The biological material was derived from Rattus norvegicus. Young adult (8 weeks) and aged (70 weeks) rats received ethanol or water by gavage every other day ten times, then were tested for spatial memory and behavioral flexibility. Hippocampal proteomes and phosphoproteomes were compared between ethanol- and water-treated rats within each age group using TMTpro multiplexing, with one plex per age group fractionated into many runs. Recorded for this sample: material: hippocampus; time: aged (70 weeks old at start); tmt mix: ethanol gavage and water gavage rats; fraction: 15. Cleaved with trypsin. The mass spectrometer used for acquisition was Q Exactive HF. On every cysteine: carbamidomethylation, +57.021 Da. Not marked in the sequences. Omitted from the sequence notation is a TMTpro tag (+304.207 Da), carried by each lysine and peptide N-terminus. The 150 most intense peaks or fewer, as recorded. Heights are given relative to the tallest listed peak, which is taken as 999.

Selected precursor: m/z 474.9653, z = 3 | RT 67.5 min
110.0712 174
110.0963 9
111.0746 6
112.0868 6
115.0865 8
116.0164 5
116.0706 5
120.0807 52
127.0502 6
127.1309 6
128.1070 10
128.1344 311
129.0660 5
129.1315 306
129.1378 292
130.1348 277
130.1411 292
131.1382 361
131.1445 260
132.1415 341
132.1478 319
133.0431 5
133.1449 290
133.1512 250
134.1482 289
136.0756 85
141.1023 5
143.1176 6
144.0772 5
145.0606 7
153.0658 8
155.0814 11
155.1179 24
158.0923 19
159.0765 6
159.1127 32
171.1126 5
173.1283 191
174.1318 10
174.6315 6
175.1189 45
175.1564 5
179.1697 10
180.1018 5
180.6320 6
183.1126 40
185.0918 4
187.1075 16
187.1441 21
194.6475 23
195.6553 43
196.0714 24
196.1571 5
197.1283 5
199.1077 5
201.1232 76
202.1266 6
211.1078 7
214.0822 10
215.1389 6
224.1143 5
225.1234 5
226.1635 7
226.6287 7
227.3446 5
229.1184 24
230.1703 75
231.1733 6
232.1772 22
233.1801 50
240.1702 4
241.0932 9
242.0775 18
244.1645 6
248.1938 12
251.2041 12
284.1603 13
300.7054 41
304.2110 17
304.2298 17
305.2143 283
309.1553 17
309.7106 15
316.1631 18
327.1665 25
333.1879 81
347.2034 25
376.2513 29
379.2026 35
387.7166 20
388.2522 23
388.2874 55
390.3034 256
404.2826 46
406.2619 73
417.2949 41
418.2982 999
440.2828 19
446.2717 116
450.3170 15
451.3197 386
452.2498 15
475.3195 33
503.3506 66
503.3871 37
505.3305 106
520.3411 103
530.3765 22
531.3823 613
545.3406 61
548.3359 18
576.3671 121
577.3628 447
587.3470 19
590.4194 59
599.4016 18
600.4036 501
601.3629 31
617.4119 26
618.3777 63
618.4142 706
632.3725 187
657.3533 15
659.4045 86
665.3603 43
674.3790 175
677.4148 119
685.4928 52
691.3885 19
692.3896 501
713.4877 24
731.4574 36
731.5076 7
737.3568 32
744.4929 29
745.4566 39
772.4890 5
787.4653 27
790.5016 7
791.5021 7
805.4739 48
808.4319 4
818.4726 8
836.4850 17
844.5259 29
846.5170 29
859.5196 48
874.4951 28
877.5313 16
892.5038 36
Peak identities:
418.2982	b1
618.4142	b3
531.3823	b2
600.4036	b3-H2O
692.3896	y4
577.3628	y3
451.3197	y1
131.1382	tag reporter
132.1415	tag reporter
132.1478	tag reporter
128.1344	tag reporter
129.1315	tag reporter
129.1378	tag reporter
130.1411	tag reporter
133.1449	tag reporter
134.1482	tag reporter
305.2143	cleaved tag
130.1348	tag reporter
131.1445	tag reporter
390.3034	a1
133.1512	tag reporter
173.1283	internal IS-CO
674.3790	y4-H2O
520.3411	y2
201.1232	internal IS
590.4194	a3
805.4739	y5
183.1126	internal IS-H2O
503.3871	a2
892.5038	y6
846.5170	b5
874.4951	y6-H2O
787.4653	y5-H2O
229.1184	internal LD
713.4877	b4-H2O
242.0775	internal DGS[-18.0106]
174.1318	internal IS-CO isotope
226.1635	y1++
127.0502	internal GS[-18.0106]
202.1266	internal IS isotope
127.1309	tag reporter
Possible identities:
  IISLDGS[-18.0106]K: high
Elemental formula: C52[13C]14H113N11[15N]4O18; Precursor error: +0.1 ppm; Explained intensity: 75%; Cleavages seen: 7 of 7; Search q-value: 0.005; Source protein: Homer protein homolog 1 (Homer1, Q9Z214)